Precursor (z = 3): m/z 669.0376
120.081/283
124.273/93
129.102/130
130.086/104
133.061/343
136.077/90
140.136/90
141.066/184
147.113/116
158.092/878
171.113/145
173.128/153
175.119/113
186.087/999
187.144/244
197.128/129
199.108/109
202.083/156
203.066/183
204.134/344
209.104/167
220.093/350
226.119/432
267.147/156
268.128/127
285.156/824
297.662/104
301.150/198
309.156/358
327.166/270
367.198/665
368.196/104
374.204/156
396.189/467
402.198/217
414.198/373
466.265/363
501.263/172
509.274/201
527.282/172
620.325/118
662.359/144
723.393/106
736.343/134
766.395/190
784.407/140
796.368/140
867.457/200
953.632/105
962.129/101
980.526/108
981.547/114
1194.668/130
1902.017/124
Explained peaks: 129.102 (y1-H2O) | 130.086 (y1-NH3) | 136.077 (Imm-Y) | 147.113 (y1) | 158.092 (a2) | 171.113 (AV internal) | 186.087 (b2) | 197.128 (VP internal) | 199.108 (PT internal) | 202.083 (SN internal) | 204.134 (y2) | 267.147 (b3-H2O) | 268.128 (b3-NH3) | 285.156 (b3) | 301.150 (SNV internal) | 309.156 (PTQ-H2O internal) | 327.166 (PTQ internal) | 367.198 (y3) | 402.198 (TSNV internal) | 414.198 (PTQS internal) | 466.265 (y4) | 527.282 (PTQSI internal) | 867.457 (y8) | 1194.668 (y11)
Call: NAVPTQSILTITSNVVYGK (0.99)
Modifications: none
Theoretical neutral mass: 2004.0892 Da
Precursor error: +0.9 ppm
Explained intensity: 57%
Bonds covered: 8 of 18
From protein: Formate acetyltransferase (pflB, B4EV98)
Measured neutral mass: 2004.091 Da

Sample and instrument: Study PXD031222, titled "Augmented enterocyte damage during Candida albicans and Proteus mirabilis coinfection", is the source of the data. Species listed for the study: Candida albicans and Proteus mirabilis HI4320. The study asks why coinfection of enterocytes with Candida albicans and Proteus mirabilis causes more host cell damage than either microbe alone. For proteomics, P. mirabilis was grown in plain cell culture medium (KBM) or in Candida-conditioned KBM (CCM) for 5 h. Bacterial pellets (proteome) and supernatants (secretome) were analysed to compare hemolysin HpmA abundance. The sample: strain: HI4320; medium: KBM cell culture medium; treatment: none (unconditioned medium); time: 5 h. Protein digestion was performed with trypsin. Analysis was carried out on Q Exactive HF.